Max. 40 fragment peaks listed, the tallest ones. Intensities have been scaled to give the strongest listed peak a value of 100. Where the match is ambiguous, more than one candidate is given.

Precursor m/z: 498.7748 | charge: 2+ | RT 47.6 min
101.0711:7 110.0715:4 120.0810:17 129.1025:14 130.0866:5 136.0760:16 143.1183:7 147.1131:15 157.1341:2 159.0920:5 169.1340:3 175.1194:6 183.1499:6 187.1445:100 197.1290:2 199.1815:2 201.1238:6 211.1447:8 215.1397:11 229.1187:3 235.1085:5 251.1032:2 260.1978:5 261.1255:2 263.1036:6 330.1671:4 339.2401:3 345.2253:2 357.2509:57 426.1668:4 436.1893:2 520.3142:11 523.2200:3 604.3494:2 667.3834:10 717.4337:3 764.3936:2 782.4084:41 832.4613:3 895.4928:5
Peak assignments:
  147.1131 y1+
  260.1978 y2+
  357.2509 y3+
  520.3142 y4+
  667.3834 y5+
  782.4084 y6+
  895.4928 y7+
  215.1397 b2+
  330.1671 b3+
  129.1025 y1-H2O+
  130.0866 y1-NH3+
  339.2401 y3-H2O+
  764.3936 y6-H2O+
  197.1290 b2-H2O+
  187.1445 a2+
  183.1499 internal PL-CO
  201.1238 internal LD-CO
  211.1447 internal PL
  229.1187 internal LD
  235.1085 internal DF-CO
  261.1255 internal YP
  263.1036 internal DF
  426.1668 internal DFY
  523.2200 internal DFYP
  120.0810 imm F
  136.0760 imm Y
Plausible peptides:
#1 TLDFYPLK (very strong, 99%)
Modifications: none; Calculated mass: 995.5328 Da; Intensity explained: 88%; Neutral mass: 995.535 Da; Order not shown by the fragments: none

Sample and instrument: The sample: organism: Pseudodiploria clivosa; material: coral nubbin (tissue with skeleton). Enzyme: trypsin. Analysis was carried out on Orbitrap Fusion Lumos.